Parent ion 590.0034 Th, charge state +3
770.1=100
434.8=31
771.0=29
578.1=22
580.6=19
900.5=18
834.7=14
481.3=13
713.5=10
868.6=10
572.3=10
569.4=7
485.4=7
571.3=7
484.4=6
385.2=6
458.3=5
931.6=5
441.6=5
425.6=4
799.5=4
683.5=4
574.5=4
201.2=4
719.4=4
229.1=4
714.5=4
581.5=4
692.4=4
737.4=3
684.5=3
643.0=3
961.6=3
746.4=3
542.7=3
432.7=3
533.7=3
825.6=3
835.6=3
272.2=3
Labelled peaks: 272.2 = y2; 385.2 = y3; 484.4 = y4; 868.6 = y8; 434.8 = y8 2+; 485.4 = y9 2+; 799.5 = b7; 900.5 = b8; 643.0 = b12 2+; 692.4 = b13 2+
Match: NQKVDITTPSVTVIPR, 0.90
Molecular formula: C77H134N22O25 | Theoretical neutral mass: 1766.9890 Da | Error: -0.4 ppm | From protein: Flagellar motor switch phosphatase FliY (fliY, P24073) | Location: 61-76 | Taxon: Bacillus subtilis | Observed mass: 1766.988 Da | Cleavage: one end was not made by the enzyme | Stretches of unproven order: N1-T7, P9-T12, P15-R16

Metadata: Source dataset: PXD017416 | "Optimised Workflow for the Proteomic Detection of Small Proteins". Biological source: Bacillus subtilis subsp. subtilis str. 168. Experimental condition: strain: 168 trp+; material: cells (intracellular proteins); extract: Arg-C digest; method: LTQ Orbitrap Elite, CID. Ions fragmented via CID. Expect fragment mass errors of up to 0.5 m/z.